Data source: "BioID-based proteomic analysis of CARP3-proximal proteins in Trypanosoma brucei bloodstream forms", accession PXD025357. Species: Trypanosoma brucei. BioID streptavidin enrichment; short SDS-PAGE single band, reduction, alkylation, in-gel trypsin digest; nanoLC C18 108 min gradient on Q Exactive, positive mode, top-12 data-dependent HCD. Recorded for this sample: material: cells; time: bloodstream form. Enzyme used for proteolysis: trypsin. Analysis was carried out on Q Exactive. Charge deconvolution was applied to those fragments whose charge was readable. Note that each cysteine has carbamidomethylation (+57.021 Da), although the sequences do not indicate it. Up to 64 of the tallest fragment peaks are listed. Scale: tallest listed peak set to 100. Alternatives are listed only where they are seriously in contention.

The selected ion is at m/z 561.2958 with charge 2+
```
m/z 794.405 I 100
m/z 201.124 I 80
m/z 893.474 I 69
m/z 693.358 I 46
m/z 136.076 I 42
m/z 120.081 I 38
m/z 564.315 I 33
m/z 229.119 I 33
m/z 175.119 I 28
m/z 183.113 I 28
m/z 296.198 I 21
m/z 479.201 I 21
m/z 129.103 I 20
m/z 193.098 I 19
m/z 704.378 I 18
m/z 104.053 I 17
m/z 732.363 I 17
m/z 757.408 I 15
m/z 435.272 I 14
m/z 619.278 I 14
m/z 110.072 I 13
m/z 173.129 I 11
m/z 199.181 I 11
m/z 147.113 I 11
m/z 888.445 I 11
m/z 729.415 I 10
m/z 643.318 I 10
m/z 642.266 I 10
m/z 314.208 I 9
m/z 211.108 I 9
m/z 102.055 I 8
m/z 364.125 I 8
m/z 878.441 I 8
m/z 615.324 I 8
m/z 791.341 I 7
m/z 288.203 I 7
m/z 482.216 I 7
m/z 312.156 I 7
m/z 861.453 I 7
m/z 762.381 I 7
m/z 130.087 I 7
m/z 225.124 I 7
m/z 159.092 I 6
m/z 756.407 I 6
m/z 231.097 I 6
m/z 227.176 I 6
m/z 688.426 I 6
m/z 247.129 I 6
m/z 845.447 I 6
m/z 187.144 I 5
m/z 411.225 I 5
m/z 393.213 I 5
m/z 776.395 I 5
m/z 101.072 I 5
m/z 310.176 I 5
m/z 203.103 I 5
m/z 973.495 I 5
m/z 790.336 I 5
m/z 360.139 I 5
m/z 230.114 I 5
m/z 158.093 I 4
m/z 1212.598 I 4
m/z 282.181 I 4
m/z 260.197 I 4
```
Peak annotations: a1 = 102.055, imm. F = 120.081, y1-NH3 = 158.093, y1 = 175.119, a2 = 201.124, internal TE-CO = 203.103, b2-H2O = 211.108, b2 = 229.119, internal TE = 231.097, y2 = 288.203, b3-H2O = 310.176, internal TEE = 360.139, b4-H2O = 411.225, y3 = 435.272, y4 = 564.315, y5 = 693.358, y6-H2O = 776.395, y6 = 794.405, y7 = 893.474
Putative peptide: EVVTEEFLR - 99%
Mods: none
Formula: C50H80N12O17
Theoretical neutral mass: 1120.5764 Da
Mass error: +0.5 ppm
Explained intensity: 51%
Bonds covered: 7 of 8
Protein's organism: Trypanosoma brucei
Residues the ladder does not order: E1-V2